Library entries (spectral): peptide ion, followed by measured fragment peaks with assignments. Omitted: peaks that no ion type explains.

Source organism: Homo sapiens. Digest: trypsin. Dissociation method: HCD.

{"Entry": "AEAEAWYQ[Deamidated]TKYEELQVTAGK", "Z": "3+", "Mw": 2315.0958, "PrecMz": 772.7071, "mz_array": [101.071, 102.055, 129.102, 130.086, 136.076, 147.112, 173.092, 173.127, 183.076, 186.123, 187.108, 201.087, 201.124, 204.134, 242.149, 272.124, 275.171, 475.288, 586.320, 603.344, 958.473, 974.517, 1058.505, 1137.576, 1265.671], "intensity_array": [4, 27, 19, 6, 16, 9, 85, 5, 5, 8, 3, 100, 4, 27, 3, 19, 28, 14, 3, 6, 15, 7, 5, 13, 6], "annotation": ["imm. Q", "imm. E", "y1-18", "y1-17", "imm. Y", "y1", "a2", "VT-28 internal", "b2-18", "y2-18", "y2-17", "b2", "VT internal", "y2", "LQ internal", "b3", "y3", "y5", "y6-17", "y6", "y16(2+)", "y9", "y18(2+)", "y10", "y11"]}
Certainty: 0.99